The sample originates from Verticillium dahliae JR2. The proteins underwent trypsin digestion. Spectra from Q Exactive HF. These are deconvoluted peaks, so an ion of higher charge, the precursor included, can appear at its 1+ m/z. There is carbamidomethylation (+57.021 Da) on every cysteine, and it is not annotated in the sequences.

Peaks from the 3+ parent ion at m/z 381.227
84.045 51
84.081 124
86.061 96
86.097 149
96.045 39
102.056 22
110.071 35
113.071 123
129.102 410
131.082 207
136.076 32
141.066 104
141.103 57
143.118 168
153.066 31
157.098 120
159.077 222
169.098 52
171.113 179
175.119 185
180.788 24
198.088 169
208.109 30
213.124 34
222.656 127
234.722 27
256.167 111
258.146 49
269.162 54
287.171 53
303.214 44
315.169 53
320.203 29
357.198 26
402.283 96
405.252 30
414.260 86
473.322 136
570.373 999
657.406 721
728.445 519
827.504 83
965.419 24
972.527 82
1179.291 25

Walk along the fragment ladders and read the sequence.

The precursor appears at m/z 381.227 with charge 3+; its neutral mass is 1140.659 Da.

We read the y series from the C-terminus, starting from water plus a proton (19.018):
y1 175.119: +156.101 = R
y2 303.214: +128.095 = K
y3 402.283: +99.069 = V
y4 473.322: +71.039 = A
y5 570.373: +97.051 = P
y6 657.406: +87.033 = S
y7 728.445: +71.039 = A
y8 827.504: +99.059 = V
From the last y ion to the intact peptide (MH+): 314.16 = maybe K + W; order not shown

Beginning at a proton (1.007), read the b ions from the N-terminus:
b2 159.077: +158.070 = maybe A + S, or G + T; order not shown
b? 315.169: +156.092 = maybe R, or G + V; order not shown

Result: <158.070><156.092>VASPAVKR, incomplete where a mass is shown.

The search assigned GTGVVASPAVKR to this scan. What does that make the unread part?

The gap of 158.070 is GT, calculated 158.069.
The gap of 156.092 is GV, calculated 156.090.
Its calculated mass is 1140.662 Da, and the precursor gives 1140.659.

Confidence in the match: very high, 99%
Ion assignments: 84.08 = immonium K-NH3, 129.10 = int. GV-CO, 131.08 = a_2, 141.07 = b_2-H2O, 141.10 = int. PA-CO, 143.12 = int. VA-CO, 157.10 = int. GV, 159.08 = b_2, 169.10 = int. PA, 171.11 = int. VA, 175.12 = y_1, 198.09 = b_3-H2O, 256.17 = int. GVV, 258.15 = int. TGV, 287.17 = a_4, 303.21 = y_2, 315.17 = b_4, 320.20 = y_6-H2O++, 402.28 = y_3, 405.25 = y_8-H2O++, 414.26 = y_8++, 473.32 = y_4, 570.37 = y_5, 657.41 = y_6, 728.45 = y_7, 827.50 = y_8